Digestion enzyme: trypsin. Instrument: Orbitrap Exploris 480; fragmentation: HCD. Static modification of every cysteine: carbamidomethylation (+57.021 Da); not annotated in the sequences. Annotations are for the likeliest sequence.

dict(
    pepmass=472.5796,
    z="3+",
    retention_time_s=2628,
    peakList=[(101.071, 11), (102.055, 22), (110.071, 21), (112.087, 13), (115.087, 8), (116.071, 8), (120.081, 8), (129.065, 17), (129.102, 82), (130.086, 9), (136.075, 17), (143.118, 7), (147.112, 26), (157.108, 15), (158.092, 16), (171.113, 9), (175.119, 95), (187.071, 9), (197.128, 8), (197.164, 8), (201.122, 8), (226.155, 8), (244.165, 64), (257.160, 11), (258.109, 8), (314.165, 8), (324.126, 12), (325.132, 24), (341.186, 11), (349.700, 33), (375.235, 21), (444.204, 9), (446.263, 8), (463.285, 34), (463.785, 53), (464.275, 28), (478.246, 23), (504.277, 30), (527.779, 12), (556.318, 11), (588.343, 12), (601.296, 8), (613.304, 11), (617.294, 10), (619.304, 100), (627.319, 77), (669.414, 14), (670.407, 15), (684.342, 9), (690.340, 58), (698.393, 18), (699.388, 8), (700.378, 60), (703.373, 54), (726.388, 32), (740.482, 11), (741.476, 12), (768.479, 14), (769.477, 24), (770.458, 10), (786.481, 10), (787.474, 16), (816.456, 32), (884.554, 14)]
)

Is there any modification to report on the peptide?
The answer is no.

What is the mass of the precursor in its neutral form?
Take the m/z, subtract 1.00728, multiply what remains by 3, and you get 1414.717 Da.

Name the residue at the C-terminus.
Arginine, i.e. R.

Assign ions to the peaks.
175.119	y1
375.235	y3
504.277	y4
619.304	y5
690.340	y6
627.319	b6
314.165	b6^2+
726.388	b7
157.108	y1-H2O
158.092	y1-NH3
601.296	y5-H2O
698.393	a7
102.055	Imm-E
112.087	Imm-R-NH3

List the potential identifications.
IARDGNVADESIR
Confidence: 0.99

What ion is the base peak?
m/z 619.304 represents y5, namely the last 5 residues (DESIR), charge 1+.

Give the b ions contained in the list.
b6 and b7.

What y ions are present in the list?
y1, y3, y4, y5 and y6.

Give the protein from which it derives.
Protease II (ptrB, Q1MJK3, Rhizobium johnstonii), residues 118 to 130.